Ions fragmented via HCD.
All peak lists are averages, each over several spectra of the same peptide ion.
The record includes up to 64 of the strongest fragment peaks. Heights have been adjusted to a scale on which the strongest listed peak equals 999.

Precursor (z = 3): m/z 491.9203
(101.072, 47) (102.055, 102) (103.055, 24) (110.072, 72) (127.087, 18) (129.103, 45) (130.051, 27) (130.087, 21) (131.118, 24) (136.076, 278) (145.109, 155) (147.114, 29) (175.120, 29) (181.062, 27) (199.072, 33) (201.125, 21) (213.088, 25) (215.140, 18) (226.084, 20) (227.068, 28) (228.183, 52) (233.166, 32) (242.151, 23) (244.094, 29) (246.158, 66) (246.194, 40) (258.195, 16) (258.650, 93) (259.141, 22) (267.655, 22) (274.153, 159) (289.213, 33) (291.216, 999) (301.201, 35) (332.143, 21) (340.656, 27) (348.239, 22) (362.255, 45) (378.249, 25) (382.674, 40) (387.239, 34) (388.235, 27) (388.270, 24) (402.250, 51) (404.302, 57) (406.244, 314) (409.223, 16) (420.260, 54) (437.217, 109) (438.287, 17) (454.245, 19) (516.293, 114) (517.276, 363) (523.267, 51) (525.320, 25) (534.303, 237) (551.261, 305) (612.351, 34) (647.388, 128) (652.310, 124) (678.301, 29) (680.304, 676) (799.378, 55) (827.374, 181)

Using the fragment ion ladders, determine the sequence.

The precursor ion (m/z 491.9203, charge 3+) has a neutral mass of 1472.739 Da.

With water plus a proton (19.018) as the starting point, the y ladder from the C-terminus reads:
y1 291.216: +272.198 = K(+144.10)
y2 406.244: +115.028 = D
y3 534.303: +128.059 = Q
y4 647.388: +113.085 = L/I
Last y ion to whole peptide (MH+): 826.36 = a stretch that the mass alone does not identify

Reading the b ions from the N-terminus, with a proton (1.007) as the start:
b1 274.153: +273.146 = E with the terminal +144.10
b2 437.217: +163.064 = Y
b3 551.261: +114.044 = N
b4 680.304: +129.043 = E
b5 827.374: +147.070 = F

Peptide match [+144.1021]-EYNEFLQDK[+144.1021]; calc. mass 1472.739 Da. Caveat: nothing in these steps tells L from I.

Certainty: almost certain
Fragment annotation:
ion	m/z
imm. Q	101.072
imm. E	102.055
imm. Y	136.076
intact tag	145.109
internal NE-H2O	226.084
internal LQ	242.151
internal NE	244.094
a1	246.158
y3-H2O++	258.650
y3-NH3++	259.141
y3++	267.655
b1	274.153
y1	291.216
y2-H2O	388.235
y2	406.244
a2	409.223
b2	437.217
y3-H2O	516.293
y3-NH3	517.276
a3	523.267
y3	534.303
b3	551.261
y4	647.388
a4	652.310
b4	680.304
a5	799.378
b5	827.374